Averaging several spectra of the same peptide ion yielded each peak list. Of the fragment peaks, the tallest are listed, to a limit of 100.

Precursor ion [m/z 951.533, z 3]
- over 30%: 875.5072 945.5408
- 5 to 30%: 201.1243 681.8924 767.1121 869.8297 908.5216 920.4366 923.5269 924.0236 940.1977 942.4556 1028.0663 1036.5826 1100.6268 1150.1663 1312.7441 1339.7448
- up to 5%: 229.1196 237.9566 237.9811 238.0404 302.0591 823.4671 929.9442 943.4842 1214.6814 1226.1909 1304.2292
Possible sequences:
#1 EVPVEVKPEVRVEGGQHLNVNVLRR [probable]
Chemical formula: C124H210N40O37
Theoretical neutral mass: 2851.5781 Da
Bond coverage: 9 of 24
Species: Escherichia coli
Order not shown by the fragments: P3-V4, P8-E9, V10-E13, G14-R24
Ions assigned: {"201.1243": "a2+", "229.1196": "b2+", "681.8924": "y12++", "875.5072": "y23+++", "908.5216": "y24+++", "923.5269": "y16++", "924.0236": "y16++ isotope", "945.5408": "p-H2O+++", "1028.0663": "y18-NH3++", "1036.5826": "y18++", "1100.6268": "y19++", "1150.1663": "y20++", "1214.6814": "y21++", "1304.2292": "y23-NH3++", "1312.7441": "y23++", "1339.7448": "b24++"}

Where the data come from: Organism: Escherichia coli. Fragmented by HCD.